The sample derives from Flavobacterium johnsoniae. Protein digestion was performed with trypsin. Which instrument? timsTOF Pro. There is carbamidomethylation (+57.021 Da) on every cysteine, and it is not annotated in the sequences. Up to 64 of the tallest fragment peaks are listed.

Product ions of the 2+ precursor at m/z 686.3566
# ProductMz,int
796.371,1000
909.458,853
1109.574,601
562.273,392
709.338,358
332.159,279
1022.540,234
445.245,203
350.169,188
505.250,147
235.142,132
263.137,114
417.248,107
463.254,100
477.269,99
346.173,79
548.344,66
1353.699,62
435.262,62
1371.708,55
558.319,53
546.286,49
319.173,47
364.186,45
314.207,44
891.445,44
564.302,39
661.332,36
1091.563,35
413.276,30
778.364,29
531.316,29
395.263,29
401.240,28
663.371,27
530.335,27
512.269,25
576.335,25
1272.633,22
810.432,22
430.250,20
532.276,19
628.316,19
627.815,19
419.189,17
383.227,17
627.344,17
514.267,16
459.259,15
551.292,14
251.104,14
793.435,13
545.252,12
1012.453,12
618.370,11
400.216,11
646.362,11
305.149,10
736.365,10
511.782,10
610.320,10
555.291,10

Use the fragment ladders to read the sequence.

Charge 2+ and m/z 686.3566 put the neutral mass of the precursor at 1370.699 Da.

y series (read from the C-terminus; start 19.018, water plus a proton):
y ion 319.173: +300.155 = an unread stretch
y ion 505.250: +186.077 = W
y ion 562.273: +57.023 = G
y ion 709.338: +147.065 = F
y ion 796.371: +87.033 = S
y ion 909.458: +113.087 = L/I
y ion 1022.540: +113.082 = L/I
y ion 1109.574: +87.034 = S
y ion 1272.633: +163.059 = Y
End of the y ladder to MH+: 99.07 = V

b series read N-terminus first; origin at a proton (1.007):
b2 263.137: +262.130 = tentatively V + Y, order unknown
b3 350.169: +87.032 = S
b4 463.254: +113.085 = L/I
b5 576.335: +113.081 = L/I
b6 663.371: +87.036 = S
b7 810.432: +147.061 = F

So far the sequence reads VYSLLSFGW[300.155], with masses in place of the unread parts. Any L could be I.

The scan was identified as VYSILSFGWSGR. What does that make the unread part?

SGR accounts for the 300.155 gap (calc. 300.155).
Peptide mass: 1370.698 Da (calculated).

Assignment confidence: 99%
Ion assignments: 235.142 a2 | 251.104 internal-YS | 263.137 b2 | 314.207 internal-SIL | 319.173 y3 | 332.159 b3-H2O | 346.173 y6-H2O++ | 350.169 b3 | 364.186 internal-YSI | 401.240 internal-SILS | 435.262 a4 | 445.245 b4-H2O | 463.254 b4 | 477.269 internal-YSIL | 505.250 y4 | 511.782 y9++ | 545.252 y5-NH3 | 546.286 y10-H2O++ | 548.344 a5 | 555.291 y10++ | 558.319 b5-H2O | 562.273 y5 | 576.335 b5 | 627.815 y11-H2O++ | 628.316 y11-NH3++ | 663.371 b6 | 709.338 y6 | 778.364 y7-H2O | 796.371 y7 | 810.432 b7 | 891.445 y8-H2O | 909.458 y8 | 1022.540 y9 | 1091.563 y10-H2O | 1109.574 y10 | 1272.633 y11 | 1371.708 precursor